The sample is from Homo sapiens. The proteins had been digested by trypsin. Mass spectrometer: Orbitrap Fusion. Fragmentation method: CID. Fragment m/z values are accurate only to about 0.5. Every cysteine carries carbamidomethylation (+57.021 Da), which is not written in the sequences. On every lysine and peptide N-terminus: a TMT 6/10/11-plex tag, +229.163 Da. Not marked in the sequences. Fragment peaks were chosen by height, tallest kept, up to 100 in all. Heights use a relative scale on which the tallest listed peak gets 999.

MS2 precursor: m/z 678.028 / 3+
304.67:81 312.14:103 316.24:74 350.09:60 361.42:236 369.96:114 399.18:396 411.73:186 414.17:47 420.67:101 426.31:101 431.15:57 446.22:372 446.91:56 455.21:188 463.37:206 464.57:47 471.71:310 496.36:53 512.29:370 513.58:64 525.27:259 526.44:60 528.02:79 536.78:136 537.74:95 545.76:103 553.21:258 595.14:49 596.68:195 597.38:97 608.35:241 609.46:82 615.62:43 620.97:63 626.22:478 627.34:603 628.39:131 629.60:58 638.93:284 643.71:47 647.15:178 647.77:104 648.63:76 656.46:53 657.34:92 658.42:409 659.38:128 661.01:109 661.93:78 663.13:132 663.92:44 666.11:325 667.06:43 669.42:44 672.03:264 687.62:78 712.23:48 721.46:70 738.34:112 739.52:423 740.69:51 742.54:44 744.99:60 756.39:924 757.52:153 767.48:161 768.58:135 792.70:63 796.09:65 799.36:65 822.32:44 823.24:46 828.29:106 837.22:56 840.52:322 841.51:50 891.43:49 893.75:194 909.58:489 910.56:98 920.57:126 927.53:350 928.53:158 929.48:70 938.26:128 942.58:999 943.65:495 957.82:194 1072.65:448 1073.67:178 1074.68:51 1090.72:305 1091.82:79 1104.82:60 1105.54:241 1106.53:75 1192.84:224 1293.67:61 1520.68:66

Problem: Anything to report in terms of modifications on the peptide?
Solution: Nope.

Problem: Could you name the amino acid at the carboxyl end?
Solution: R (arginine).

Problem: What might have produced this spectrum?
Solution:
#1 PVVTLTSYWEDISHR (98%)

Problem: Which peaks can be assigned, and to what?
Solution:
312.14 → y2
399.18 → y3
426.31 → b2
471.71 → y7²⁺
512.29 → y4
525.27 → b3
526.44 → b3+i
545.76 → b8²⁺
553.21 → y8²⁺
596.68 → y9²⁺
608.35 → b4-H2O
609.46 → b4-H2O+i
627.34 → y5
628.39 → y5+i
647.15 → y10²⁺
672.03 → parent-H2O³⁺
721.46 → b5-H2O
738.34 → y6-H2O
739.52 → b5
740.69 → b5+i
756.39 → y6
757.52 → y6+i
840.52 → b6
841.51 → b6+i
909.58 → b7-H2O
910.56 → b7-H2O+i
920.57 → b14-H2O²⁺
927.53 → b7
928.53 → b7+i
942.58 → y7
943.65 → y7+i
1072.65 → b8-H2O
1073.67 → b8-H2O+i
1090.72 → b8
1091.82 → b8+i
1105.54 → y8
1106.53 → y8+i
1293.67 → y10
1520.68 → b11

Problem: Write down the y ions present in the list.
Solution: y2, y3, y4, y5, y6, y7, y8, y9 and y10.

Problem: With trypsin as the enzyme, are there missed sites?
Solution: There are none.